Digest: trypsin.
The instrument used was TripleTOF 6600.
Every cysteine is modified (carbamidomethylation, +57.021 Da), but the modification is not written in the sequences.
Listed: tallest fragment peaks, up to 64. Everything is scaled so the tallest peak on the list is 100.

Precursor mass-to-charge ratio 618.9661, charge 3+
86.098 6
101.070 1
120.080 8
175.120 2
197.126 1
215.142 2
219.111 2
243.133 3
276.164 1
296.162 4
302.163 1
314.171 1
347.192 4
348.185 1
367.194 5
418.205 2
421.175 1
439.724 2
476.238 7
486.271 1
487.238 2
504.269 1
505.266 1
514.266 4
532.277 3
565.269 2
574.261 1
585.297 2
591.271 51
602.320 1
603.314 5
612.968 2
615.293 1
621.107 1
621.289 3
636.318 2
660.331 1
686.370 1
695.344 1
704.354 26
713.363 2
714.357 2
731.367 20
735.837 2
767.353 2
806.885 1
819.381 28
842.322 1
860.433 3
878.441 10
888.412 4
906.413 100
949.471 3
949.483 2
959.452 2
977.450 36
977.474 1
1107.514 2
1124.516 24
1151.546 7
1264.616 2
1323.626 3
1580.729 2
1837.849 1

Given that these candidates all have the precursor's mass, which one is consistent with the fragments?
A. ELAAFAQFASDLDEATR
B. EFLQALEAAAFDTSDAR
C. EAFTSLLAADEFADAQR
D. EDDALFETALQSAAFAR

A
Matched ions (b and y): 21 for A, 1 for B, 2 for C and 1 for D.

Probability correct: 99%
Peak labels: y1 (175.120), y2 (276.164), y4 (476.238), y5 (591.271), y6 (704.354), y7 (819.381), y8 (906.413), y9 (977.450), y10 (1124.516), y12 (1323.626), y13²⁺ (735.837), y15²⁺ (806.885), b2 (243.133), b3 (314.171), b5 (532.277), b6 (603.314), b7 (731.367), b8 (878.441), b9 (949.483), b11 (1151.546), b12 (1264.616), y8-H2O (888.412), y9-H2O (959.452), y10-NH3 (1107.514), b3-H2O (296.162), b4-H2O (367.194), b5-H2O (514.266), b6-H2O (585.297), b7-H2O (713.363), b7-NH3 (714.357), b8-H2O (860.433), a2 (215.142), precursor-H2O³⁺ (612.968), internal AF (219.111), internal AFAQ (418.205), L/I immonium (86.098), Q immonium (101.070), F immonium (120.080)